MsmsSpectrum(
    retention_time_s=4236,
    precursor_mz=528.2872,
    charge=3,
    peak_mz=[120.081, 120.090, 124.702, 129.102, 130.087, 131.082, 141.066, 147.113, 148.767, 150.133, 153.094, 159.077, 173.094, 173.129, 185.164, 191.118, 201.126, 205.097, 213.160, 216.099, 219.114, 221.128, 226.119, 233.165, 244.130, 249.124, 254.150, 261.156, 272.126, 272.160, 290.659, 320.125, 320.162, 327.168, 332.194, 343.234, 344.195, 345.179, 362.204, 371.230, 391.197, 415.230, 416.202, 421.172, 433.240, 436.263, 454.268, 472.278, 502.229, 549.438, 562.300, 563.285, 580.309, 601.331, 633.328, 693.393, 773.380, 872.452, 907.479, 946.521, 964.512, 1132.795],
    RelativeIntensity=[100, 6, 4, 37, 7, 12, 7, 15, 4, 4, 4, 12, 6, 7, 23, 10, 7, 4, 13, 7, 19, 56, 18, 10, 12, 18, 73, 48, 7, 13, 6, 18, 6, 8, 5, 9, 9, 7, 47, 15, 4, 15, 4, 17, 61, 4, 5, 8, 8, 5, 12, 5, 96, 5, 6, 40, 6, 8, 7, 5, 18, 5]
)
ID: GTLVTFGDVLFATNK [0.99]
Precursor error: -0.3 ppm
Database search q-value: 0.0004
Precursor neutral mass: 1581.840 Da
Order not fixed by the main ion series: G1-T2, G7-V9
Annotated peaks: 120.081 -> immonium F; 580.309 -> y5; 254.150 -> b3-H2O; 433.240 -> y4; 221.128 -> TF-CO internal; 261.156 -> y2; 362.204 -> y3; 693.393 -> y6; 129.102 -> y1-H2O; 185.164 -> LV-CO internal; 219.114 -> FA internal; 964.512 -> y9; 249.124 -> TF internal; 320.125 -> FGD internal; 421.172 -> TFGD internal; 415.230 -> y4-H2O; 147.113 -> y1; 371.230 -> b4; 213.160 -> LV internal; 272.160 -> b3; 244.130 -> y2-NH3; 131.082 -> y2++; 159.077 -> b2; 562.300 -> y5-H2O; 191.118 -> FA-CO internal; 343.234 -> a4; 344.195 -> y3-H2O; 872.452 -> b9-H2O; 472.278 -> b5; 141.066 -> b2-H2O; 345.179 -> y3-NH3; 173.129 -> VT-CO internal; 272.126 -> GDV internal; 201.126 -> VT internal; 216.099 -> TN internal; 130.087 -> y1-NH3; 773.380 -> b8-H2O; 320.162 -> FAT internal; 173.094 -> y3-NH3++; 290.659 -> y5++; 601.331 -> b6-H2O; 454.268 -> b5-H2O; 563.285 -> y5-NH3; 205.097 -> FG internal

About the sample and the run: Peptides were generated by digestion with trypsin.